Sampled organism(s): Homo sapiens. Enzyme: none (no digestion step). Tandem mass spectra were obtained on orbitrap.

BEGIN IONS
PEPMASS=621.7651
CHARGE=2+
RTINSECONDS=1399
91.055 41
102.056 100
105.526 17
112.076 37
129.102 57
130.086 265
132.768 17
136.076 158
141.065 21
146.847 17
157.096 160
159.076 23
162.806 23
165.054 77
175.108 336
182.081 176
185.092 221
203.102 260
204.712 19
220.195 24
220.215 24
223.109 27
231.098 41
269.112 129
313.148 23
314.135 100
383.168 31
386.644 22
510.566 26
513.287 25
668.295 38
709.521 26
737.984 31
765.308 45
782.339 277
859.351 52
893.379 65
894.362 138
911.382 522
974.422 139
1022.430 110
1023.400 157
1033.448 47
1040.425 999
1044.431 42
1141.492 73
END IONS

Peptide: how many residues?
Residue count: 10.

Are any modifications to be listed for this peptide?
None.

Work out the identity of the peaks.
immonium E	102.056
immonium Y	136.076
a2	175.108
y1	182.081
b2-H2O	185.092
b2	203.102
internal-TE	231.098
y2	269.112
b3-H2O	314.135
y5	668.295
y6-NH3	765.308
y6	782.339
y7-H2O	893.379
y7-NH3	894.362
y7	911.382
b8	974.422
y8-NH3	1023.400
y8	1040.425
b9-NH3	1044.431

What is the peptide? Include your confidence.
* TTEENRENSY 99%

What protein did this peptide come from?
Syntaxin-binding protein 5-like (STXBP5L, Q9Y2K9), residues 804 to 813.